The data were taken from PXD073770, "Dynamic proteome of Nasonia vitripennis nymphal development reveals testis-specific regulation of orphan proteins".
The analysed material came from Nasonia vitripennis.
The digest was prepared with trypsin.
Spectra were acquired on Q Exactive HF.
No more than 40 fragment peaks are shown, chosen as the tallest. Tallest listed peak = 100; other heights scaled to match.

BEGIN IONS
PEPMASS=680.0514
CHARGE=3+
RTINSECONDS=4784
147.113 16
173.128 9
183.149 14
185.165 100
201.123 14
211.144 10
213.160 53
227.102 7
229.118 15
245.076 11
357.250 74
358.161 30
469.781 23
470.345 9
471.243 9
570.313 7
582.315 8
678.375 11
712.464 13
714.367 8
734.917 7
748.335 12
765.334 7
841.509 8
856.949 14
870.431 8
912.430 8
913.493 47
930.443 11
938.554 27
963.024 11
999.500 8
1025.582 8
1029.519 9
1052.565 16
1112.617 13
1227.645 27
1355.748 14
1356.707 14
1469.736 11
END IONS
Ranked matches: {"IVLDEIKDSSPEELLPLK": "99%"}
Modified residues: none; Monoisotopic mass: 2037.1245 Da; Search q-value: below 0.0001; From protein: Coatomer subunit epsilon (100113719, A0A7M7LJG4); Residues: 60-77; Species: Nasonia vitripennis; Stretches of unproven order: D4-E5, E13-L15, P16-L17
Peaks accounted for: {"y1": 147.113, "int. LP-CO": 183.149, "a2": 185.165, "int. LD-CO": 201.123, "int. LP": 211.144, "b2": 213.160, "int. PE": 227.102, "int. LD": 229.118, "int. DE": 245.076, "y3": 357.250, "int. LDE": 358.161, "y8(2+)": 469.781, "int. LDEI": 471.243, "b5": 570.313, "int. PEELL": 582.315, "y12(2+)": 678.375, "y6": 712.464, "y13(2+)": 734.917, "y7": 841.509, "y15(2+)": 856.949, "y16(2+)": 913.493, "y8": 938.554, "y17(2+)": 963.024, "y9": 1025.582, "y10": 1112.617, "y11": 1227.645, "y12": 1355.748}